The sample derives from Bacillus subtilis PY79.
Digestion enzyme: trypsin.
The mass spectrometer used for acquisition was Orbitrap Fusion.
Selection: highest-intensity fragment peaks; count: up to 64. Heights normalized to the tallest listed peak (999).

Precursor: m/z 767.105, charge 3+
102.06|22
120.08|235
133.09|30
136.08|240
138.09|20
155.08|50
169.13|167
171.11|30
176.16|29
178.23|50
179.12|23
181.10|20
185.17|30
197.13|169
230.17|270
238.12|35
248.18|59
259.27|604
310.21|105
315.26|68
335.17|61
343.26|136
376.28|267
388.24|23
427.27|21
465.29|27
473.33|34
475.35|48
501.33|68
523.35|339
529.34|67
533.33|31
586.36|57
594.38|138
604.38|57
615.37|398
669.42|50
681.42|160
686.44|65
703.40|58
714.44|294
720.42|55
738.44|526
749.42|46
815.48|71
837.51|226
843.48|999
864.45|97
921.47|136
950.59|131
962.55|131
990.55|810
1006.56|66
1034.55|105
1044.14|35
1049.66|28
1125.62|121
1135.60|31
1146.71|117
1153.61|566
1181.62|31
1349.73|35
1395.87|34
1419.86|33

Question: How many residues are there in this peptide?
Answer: Residues: 17.

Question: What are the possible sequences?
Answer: [TMT6plex]-GTLNVEFYPVLVGSAFK[TMT6plex] (99%)

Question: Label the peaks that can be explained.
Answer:
* 376.28 = y1
* 523.35 = y2
* 594.38 = y3
* 681.42 = y4
* 738.44 = y5
* 837.51 = y6
* 950.59 = y7
* 1049.66 = y8
* 1146.71 = y9
* 388.24 = b2
* 501.33 = b3
* 615.37 = b4
* 714.44 = b5
* 843.48 = b6
* 990.55 = b7
* 1153.61 = b8
* 1349.73 = b10
* 720.42 = y5-H2O
* 1135.60 = b8-H2O
* 473.33 = a3
* 686.44 = a5
* 815.48 = a6
* 962.55 = a7
* 1125.62 = a8
* 169.13 = internal-PV-CO
* 197.13 = internal-PV
* 310.21 = internal-PVL
* 102.06 = imm E
* 120.08 = imm F
* 136.08 = imm Y
* 230.17 = intact tag

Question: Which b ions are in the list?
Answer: b2, b3, b4, b5, b6, b7, b8 and b10.

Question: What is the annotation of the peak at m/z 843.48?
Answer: What appears at m/z 843.48 is b6, namely the first 6 residues (GTLNVE), charge 1+.